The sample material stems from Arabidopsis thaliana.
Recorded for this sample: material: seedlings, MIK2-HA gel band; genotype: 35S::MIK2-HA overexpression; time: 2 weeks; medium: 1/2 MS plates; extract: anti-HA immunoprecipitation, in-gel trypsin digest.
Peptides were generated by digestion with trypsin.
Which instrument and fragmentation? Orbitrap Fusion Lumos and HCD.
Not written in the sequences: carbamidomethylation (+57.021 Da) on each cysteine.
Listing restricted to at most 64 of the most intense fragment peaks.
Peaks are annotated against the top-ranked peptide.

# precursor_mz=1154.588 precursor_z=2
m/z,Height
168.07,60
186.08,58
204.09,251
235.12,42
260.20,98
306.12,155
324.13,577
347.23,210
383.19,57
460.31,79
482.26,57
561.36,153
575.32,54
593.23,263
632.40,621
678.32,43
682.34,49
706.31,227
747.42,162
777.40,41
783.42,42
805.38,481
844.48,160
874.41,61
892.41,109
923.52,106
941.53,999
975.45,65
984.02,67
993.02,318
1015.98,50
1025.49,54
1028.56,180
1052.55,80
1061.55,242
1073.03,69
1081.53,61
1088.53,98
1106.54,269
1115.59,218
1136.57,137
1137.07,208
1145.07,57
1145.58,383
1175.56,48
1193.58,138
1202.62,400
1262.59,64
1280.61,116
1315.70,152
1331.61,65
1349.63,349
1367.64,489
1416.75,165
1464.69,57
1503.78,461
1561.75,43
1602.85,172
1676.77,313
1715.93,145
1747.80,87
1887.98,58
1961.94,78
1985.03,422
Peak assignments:
260.20: y2+
347.23: y3+
460.31: y4+
561.36: y5+
632.40: y6+
747.42: y7+
844.48: y8+
941.53: y9+
1028.56: y10+
1115.59: y11+
1202.62: y12+
1315.70: y13+
1416.75: y14+
1503.78: y15+
1602.85: y16+
1715.93: y17+
1887.98: y19+
1985.03: y20+
993.02: y20++
1061.55: y21++
324.13: b3+
593.23: b6+
706.31: b7+
805.38: b8+
892.41: b9+
1106.54: b11+
1193.58: b12+
1280.61: b13+
1367.64: b14+
1464.69: b15+
1561.75: b16+
1676.77: b17+
1747.80: b18+
874.41: b18++
1961.94: b20+
1081.53: b22++
923.52: y9-H2O+
984.02: y20-H2O++
1052.55: y21-H2O++
306.12: b3-H2O+
975.45: b10-H2O+
1088.53: b11-H2O+
1175.56: b12-H2O+
1262.59: b13-H2O+
1349.63: b14-H2O+
1015.98: b21-H2O++
678.32: a7+
1145.58: precursor-H2O++
235.12: HP internal
383.19: PGDL internal
482.26: PGDLV internal
Candidate peptides:
1) GEHPGDLVSTLSSSPPDATLSLK - 99%
PTMs: none; Molecular formula: C99H162N26O37; Share of listed intensity explained: 90%; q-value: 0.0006; Neutral mass: 2307.161 Da; Residues the ladder does not order: G1-E2, G5-D6